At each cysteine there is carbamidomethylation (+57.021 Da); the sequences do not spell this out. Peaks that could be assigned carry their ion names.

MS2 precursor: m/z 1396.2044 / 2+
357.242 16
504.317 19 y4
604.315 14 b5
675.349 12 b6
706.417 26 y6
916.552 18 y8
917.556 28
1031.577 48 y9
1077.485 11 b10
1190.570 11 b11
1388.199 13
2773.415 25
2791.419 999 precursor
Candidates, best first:
1. IVYNNADGTEINEVEVDPITTFPLK | fairly high
Modified residues: none
Elemental formula: C125H195N29O43
Error: -0.8 ppm
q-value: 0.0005
Taxon: Homo sapiens
Observed mass: 2790.394 Da
Order taken from the database: I1-N5, D7-E10, N12-V16, P18-I19, F22-K25

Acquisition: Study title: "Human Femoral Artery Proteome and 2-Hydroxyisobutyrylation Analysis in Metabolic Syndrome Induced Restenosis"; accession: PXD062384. The sample was prepared from Homo sapiens. Proteins were cut into peptides with trypsin. The mass spectrometer used for acquisition was timsTOF Pro. Where isotope peaks gave a fragment's charge, it was converted to its singly charged m/z.